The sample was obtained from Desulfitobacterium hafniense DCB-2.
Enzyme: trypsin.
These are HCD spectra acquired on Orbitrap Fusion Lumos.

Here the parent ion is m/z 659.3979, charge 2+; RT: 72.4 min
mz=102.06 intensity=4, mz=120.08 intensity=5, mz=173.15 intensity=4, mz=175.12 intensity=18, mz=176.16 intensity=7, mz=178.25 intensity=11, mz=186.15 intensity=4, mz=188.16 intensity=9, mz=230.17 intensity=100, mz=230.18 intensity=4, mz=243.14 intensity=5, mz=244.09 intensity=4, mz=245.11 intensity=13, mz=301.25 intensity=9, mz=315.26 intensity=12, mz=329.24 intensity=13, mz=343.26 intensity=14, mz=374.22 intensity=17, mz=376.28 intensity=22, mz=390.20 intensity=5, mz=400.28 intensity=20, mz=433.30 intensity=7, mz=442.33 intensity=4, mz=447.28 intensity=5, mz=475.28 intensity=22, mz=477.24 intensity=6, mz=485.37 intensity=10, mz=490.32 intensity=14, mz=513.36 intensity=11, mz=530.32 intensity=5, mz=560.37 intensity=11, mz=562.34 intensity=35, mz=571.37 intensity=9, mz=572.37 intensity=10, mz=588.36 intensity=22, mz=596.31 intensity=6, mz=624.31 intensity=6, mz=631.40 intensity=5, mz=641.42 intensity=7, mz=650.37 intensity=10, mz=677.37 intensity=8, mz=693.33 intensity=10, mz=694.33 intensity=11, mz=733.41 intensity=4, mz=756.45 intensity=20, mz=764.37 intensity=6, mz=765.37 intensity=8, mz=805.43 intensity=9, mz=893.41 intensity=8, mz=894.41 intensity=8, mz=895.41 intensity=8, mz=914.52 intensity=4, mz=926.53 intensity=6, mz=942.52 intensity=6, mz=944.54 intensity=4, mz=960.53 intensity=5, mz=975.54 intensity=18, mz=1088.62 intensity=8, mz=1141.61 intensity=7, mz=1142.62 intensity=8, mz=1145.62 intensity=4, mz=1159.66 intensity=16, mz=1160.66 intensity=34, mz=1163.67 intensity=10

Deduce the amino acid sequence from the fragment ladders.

Precursor at m/z 659.3979 and 2+, hence neutral mass 1316.781 Da.

y ladder as read from the C-terminus, with water plus a proton (19.018) as the base:
y1 376.28: +357.26 = K(+229.16)
y? 562.34: +186.06 = tentatively W, or A + D, or E + G, order unknown
y? 677.37: +115.03 = D
y? 805.43: +128.06 = Q
y? 975.54: +170.11 = tentatively A + V, or G + L/I, order unknown
MH+ minus the last y ion: 342.25 = L/I with the terminal +229.16

b series read N-terminus first; origin at a proton (1.007):
b1 343.26: +342.25 = L/I with the terminal +229.16
b2 400.28: +57.02 = G
b3 513.36: +113.08 = L/I
b4 641.42: +128.06 = Q
b5 756.45: +115.03 = D
b? 942.52: +186.07 = tentatively W, or A + D, or E + G, order unknown
Last b ion to whole peptide (MH+, less water): 357.26 = K(+229.16)

That gives (+229.16)-LGLQD[186.07 Da]K(+229.16); these steps do not settle the rest. L is written for L/I.

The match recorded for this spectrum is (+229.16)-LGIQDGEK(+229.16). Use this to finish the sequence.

- GE: calculated 186.064, observed 186.07
The peptide's calculated mass is 1316.771 Da.

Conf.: 99%
Peak annotations: y1 at 376.28, y3 at 562.34, y4 at 677.37, y5 at 805.43, y7 at 975.54, b1 at 343.26, b2 at 400.28, b3 at 513.36, b4 at 641.42, b5 at 756.45, b7 at 942.52, a1 at 315.26, a3 at 485.37, a7 at 914.52, E immonium at 102.06, cleaved tag at 230.17